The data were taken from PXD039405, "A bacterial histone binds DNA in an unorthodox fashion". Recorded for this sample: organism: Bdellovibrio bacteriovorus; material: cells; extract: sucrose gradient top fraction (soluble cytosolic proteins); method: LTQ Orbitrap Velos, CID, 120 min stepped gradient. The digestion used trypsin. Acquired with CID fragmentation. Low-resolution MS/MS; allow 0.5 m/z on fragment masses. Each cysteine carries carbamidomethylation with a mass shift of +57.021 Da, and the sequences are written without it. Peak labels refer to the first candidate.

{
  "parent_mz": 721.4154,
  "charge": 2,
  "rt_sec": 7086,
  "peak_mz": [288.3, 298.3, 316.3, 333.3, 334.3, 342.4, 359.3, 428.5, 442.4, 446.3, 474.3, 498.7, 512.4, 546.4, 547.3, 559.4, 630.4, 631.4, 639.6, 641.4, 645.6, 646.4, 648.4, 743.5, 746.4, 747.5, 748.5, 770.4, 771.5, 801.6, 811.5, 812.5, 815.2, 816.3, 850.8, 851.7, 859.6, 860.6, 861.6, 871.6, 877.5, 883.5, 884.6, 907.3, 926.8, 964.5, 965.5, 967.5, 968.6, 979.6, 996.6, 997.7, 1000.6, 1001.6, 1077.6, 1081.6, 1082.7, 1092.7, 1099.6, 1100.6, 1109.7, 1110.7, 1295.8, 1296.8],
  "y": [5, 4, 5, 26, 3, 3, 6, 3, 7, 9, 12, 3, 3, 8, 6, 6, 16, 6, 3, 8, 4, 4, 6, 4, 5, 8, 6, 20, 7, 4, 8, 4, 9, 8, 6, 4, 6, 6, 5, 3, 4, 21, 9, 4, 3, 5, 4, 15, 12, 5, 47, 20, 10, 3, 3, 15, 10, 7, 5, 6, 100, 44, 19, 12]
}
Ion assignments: 1109.7 -> b9 | 996.6 -> b8 | 1110.7 -> b9 iso1 | 333.3 -> y2 | 883.5 -> b7 | 770.4 -> b6 | 997.7 -> b8 iso1 | 1295.8 -> b10 | 1296.8 -> b10 iso1 | 884.6 -> b7 iso1 | 446.3 -> y3 | 641.4 -> b5 | 1092.7 -> b9-NH3 | 771.5 -> b6 iso1 | 559.4 -> y4 | 316.3 -> y2-NH3 | 979.6 -> b8-NH3 | 801.6 -> y6 | 512.4 -> b4
Match: RNQLEELLIWK (secure, 99%)
Mods: none | Molecular formula: C66H108N18O18 | Matched intensity: 57% | Cleavages seen: 7 of 10 | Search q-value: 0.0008 | Order taken from the database: R1-L4